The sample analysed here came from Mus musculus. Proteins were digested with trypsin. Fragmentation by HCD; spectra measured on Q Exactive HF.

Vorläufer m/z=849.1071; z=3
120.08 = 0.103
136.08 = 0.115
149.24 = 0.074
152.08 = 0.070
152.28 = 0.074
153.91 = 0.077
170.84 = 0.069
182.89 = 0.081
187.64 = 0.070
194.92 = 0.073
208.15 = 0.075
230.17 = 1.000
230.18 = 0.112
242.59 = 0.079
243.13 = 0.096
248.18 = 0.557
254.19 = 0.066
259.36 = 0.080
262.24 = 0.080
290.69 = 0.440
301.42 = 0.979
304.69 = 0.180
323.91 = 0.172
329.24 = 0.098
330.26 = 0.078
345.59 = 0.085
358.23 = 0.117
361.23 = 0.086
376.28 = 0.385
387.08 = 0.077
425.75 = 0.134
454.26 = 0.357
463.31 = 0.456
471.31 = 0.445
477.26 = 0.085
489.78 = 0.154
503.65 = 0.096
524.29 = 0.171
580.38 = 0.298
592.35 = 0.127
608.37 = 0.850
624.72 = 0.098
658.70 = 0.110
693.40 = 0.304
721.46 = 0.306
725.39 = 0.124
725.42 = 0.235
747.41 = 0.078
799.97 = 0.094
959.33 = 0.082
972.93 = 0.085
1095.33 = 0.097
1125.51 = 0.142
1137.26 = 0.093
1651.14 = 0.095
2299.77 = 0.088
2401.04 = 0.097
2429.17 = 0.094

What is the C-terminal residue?
Lysine, written K.

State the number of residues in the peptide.
It contains 19 residues.

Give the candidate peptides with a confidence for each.
[TMT6plex]-QLHIEGASLELSDDDTESK[TMT6plex]
P(correct): 99%
Other candidates: none in contention

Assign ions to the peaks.
230.17 (intact tag); 608.37 (b3); 463.31 (y2); 471.31 (b2); 376.28 (y1); 454.26 (b6^2); 721.46 (b4); 693.40 (y4); 580.38 (a3); 304.69 (b3^2); 524.29 (b8-H2O^2); 489.78 (b7^2); 1125.51 (y8); 425.75 (b5^2); 592.35 (y3); 358.23 (b1); 243.13 (int(IE)); 361.23 (b4^2)

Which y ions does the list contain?
y1, y2, y3, y4 and y8.

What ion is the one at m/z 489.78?
The peak at m/z 489.78 is assigned to b7^2, which represents the first 7 residues (QLHIEGA), charge 2+.

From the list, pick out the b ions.
b1, b2, b3, b4, b5, b6 and b7.